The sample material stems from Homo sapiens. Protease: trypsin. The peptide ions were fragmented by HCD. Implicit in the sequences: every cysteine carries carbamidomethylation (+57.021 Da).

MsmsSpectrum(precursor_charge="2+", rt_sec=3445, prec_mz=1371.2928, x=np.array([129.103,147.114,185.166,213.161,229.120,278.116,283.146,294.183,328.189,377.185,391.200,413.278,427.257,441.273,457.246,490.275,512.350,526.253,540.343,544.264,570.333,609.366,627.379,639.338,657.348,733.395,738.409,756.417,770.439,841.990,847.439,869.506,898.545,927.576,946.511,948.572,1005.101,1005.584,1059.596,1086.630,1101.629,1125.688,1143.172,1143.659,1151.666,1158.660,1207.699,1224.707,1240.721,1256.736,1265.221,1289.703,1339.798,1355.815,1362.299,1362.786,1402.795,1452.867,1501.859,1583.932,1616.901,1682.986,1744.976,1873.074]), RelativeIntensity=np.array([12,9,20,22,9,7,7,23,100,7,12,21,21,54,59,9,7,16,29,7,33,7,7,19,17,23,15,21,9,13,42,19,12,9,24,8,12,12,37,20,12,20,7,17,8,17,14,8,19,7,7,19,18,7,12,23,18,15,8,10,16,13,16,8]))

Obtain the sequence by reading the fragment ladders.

Precursor m/z 1371.2928 at 2+ works out to 2740.571 Da neutral mass.

y series, read from the C-terminus, beginning at water plus a proton (19.018):
y1 147.114: +128.096 = K
y2 294.183: +147.069 = F
y3 457.246: +163.063 = Y
y4 570.333: +113.087 = L/I
y5 733.395: +163.062 = Y
y6 847.439: +114.044 = N
y7 946.511: +99.072 = V
y8 1059.596: +113.085 = L/I
y9 1158.660: +99.064 = V
y10 1289.703: +131.043 = M
y11 1402.795: +113.092 = L/I
y12 1501.859: +99.064 = V
y13 1616.901: +115.042 = D
y15 1873.074: +256.173 = tentatively K + K, or K + Q, order unknown
MH+ - last y ion: 868.50 = an unassigned stretch

b-ion ladder, read starting at the N-terminus, from a single proton (1.007):
b2 213.161: +212.154 = tentatively L/I + V, order unknown
b3 328.189: +115.028 = D
b4 441.273: +113.084 = L/I
b5 540.343: +99.070 = V
b6 627.379: +87.036 = S
b7 756.417: +129.038 = E
b8 869.506: +113.089 = L/I
b10 1125.688: +256.182 = a mass that would fit K + K
b11 1240.721: +115.033 = D
b12 1339.798: +99.077 = V
b13 1452.867: +113.069 = L/I
b15 1682.986: +230.119 = tentatively M + V, order unknown

These singly charged ions give only part of the sequence: [212.154]DLVSEL[256.182]DVLMVLVNYLYFK. L = Leu or Ile.

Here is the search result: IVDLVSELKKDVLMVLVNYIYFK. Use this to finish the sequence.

- IV: calculated 212.152, observed 212.154
- KK: calculated 256.190, observed 256.182
The whole peptide comes to 2740.549 Da, against 2740.571 measured.

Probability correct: 0.99
Assigned peaks:
129.10,y1-H2O
147.11,y1
185.17,a2
213.16,b2
229.12,internal-DL
278.12,internal-NY
294.18,y2
328.19,b3
377.19,internal-VNY
391.20,internal-NYI
413.28,a4
427.26,internal-VDLV
441.27,b4
457.25,y3
512.35,a5
540.34,b5
570.33,y4
609.37,b6-H2O
627.38,b6
733.40,y5
738.41,b7-H2O
756.42,b7
841.99,b15(2+)
847.44,y6
869.51,b8
898.55,b16(2+)
946.51,y7
1005.10,b18(2+)
1059.60,y8
1086.63,b19(2+)
1101.63,y18(2+)
1125.69,b10
1143.17,b20(2+)
1158.66,y9
1207.70,y20(2+)
1224.71,b21(2+)
1240.72,b11
1265.22,y21(2+)
1289.70,y10
1339.80,b12
1362.30,prec-H2O(2+)
1362.79,prec-NH3(2+)
1402.80,y11
1452.87,b13
1501.86,y12
1583.93,b14
1616.90,y13
1682.99,b15
1744.98,y14
1873.07,y15